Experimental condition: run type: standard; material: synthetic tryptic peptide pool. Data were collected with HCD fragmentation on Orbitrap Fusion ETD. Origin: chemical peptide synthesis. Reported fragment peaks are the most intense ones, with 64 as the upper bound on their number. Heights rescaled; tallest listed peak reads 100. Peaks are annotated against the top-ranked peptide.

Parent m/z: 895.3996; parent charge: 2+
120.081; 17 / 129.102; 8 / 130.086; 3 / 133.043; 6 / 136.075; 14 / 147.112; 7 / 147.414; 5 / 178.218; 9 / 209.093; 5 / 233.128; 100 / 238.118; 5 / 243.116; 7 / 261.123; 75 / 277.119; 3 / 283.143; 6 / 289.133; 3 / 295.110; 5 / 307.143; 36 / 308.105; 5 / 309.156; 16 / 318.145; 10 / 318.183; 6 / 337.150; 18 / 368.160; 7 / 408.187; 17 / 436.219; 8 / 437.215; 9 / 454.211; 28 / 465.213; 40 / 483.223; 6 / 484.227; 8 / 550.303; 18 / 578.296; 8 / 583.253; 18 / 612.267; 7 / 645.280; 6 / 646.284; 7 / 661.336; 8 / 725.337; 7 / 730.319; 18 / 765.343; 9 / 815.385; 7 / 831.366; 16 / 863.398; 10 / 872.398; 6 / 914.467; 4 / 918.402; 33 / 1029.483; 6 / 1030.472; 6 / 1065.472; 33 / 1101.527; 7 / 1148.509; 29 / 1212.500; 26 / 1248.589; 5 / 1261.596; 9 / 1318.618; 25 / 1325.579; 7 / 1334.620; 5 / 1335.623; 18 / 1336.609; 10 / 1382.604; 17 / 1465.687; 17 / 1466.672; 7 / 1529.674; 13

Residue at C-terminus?
K = lysine.

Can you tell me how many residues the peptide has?
It has 14 residues.

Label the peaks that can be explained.
imm F (120.081); y1-H2O (129.102); y1-NH3 (130.086); imm C(cam) (133.043); imm Y (136.075); y1 (147.112); a2 (233.128); b2-H2O (243.116); b2 (261.123); internal-FE (277.119); y2-H2O (289.133); internal-M[Oxidation]F (295.110); y2 (307.143); internal-FC[Carbamidomethyl] (308.105); internal-GIM[Oxidation] (318.145); internal-FGI (318.183); internal-YFG (368.160); b3 (408.187); a4 (437.215); y3 (454.211); b4 (465.213); internal-FSTF (483.223); a5 (550.303); b5 (578.296); y4 (583.253); b6-CH4SO (661.336); b6 (725.337); y5 (730.319); y12++ (765.343); y6 (831.366); parent-CH4SO++ (863.398); b7 (872.398); y7 (918.402); y8 (1065.472); y9-CH4SO (1148.509); y9 (1212.500); y10-CH4SO (1261.596); y11-CH4SO (1318.618); y10 (1325.579); y11 (1382.604); y12-CH4SO (1465.687); y12-CH4SO M+1 (1466.672); y12 (1529.674)

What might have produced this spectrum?
PYFGIM[Oxidation]FSTFEFC[Carbamidomethyl]K, 99%